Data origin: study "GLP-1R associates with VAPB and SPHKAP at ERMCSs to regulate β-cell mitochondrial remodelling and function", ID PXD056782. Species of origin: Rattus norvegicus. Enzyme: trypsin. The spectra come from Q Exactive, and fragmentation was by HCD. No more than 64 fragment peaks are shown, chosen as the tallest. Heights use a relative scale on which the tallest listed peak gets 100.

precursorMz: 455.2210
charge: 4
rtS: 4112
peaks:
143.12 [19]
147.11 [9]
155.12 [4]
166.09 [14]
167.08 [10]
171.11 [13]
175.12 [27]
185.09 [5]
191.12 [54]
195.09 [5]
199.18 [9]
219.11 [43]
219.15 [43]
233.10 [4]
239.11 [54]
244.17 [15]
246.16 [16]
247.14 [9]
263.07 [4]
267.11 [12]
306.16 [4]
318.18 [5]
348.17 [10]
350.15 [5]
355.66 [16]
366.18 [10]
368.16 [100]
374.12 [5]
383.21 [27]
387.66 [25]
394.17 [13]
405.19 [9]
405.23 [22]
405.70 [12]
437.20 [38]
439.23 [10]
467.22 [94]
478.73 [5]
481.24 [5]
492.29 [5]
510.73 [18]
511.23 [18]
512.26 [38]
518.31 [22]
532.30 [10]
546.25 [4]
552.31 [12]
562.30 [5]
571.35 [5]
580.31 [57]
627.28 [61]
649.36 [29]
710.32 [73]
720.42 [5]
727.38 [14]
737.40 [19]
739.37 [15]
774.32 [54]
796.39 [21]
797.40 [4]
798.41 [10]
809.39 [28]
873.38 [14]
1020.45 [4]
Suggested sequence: THEVIFAFVM(+15.99)DEHAR
Chance of being right: 0.99
Modifications: oxidation on M10
Molecular formula: C81H120N22O24S
Calculated mass: 1816.8567 Da
Backbone bonds with an ion: 13 of 14
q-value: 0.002
Cleavage: one end was not made by the enzyme
Order taken from the database: T1-H2
Fragment annotation:
* 175.12 = y1
* 191.12 = internal-FA-CO
* 219.11 = internal-FA
* 219.15 = internal-FV-CO
* 239.11 = b2
* 246.16 = y2
* 247.14 = internal-FV
* 263.07 = internal-M(+15.99)D
* 267.11 = internal-HE
* 318.18 = internal-AFV
* 350.15 = b3-H2O
* 355.66 = y6-CH4SO^2+
* 366.18 = internal-FAF
* 368.16 = b3
* 383.21 = y3
* 387.66 = y6^2+
* 437.20 = y7^2+
* 439.23 = a4
* 467.22 = b4
* 478.73 = y8-CH4SO^2+
* 510.73 = y8^2+
* 511.23 = y8^2+ 13C
* 512.26 = y4
* 546.25 = y9^2+
* 552.31 = a5
* 562.30 = b5-H2O
* 580.31 = b5
* 627.28 = y5
* 710.32 = y6-CH4SO
* 727.38 = b6
* 774.32 = y6
* 798.41 = b7
* 809.39 = y7-CH4SO
* 873.38 = y7
* 1020.45 = y8